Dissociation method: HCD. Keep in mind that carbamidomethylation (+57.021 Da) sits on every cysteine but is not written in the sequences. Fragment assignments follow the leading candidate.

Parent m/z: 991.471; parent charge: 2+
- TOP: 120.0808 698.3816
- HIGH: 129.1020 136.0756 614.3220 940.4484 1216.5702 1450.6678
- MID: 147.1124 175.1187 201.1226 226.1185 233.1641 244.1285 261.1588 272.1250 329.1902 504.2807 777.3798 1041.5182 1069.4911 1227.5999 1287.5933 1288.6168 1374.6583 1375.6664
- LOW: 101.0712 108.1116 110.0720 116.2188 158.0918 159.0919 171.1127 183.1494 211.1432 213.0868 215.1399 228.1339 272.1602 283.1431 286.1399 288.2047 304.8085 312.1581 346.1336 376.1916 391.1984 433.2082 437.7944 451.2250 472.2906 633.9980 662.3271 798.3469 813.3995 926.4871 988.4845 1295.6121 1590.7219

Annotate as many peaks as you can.
immonium F: 120.08
y12: 1450.67
y6: 614.32
y10: 1216.57
immonium Y: 136.08
y8: 940.45
y11: 1287.59
y9: 1069.49
y1: 175.12
a2: 233.16
b2: 261.16
DGV internal: 272.13
y7: 777.38
y3: 329.19
GVYA internal: 391.20
b4: 433.21
y1-NH3: 158.09
b3: 376.19
LDG internal: 286.14

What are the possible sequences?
{"FLDGVYAFEYYPSTPGR": "high"}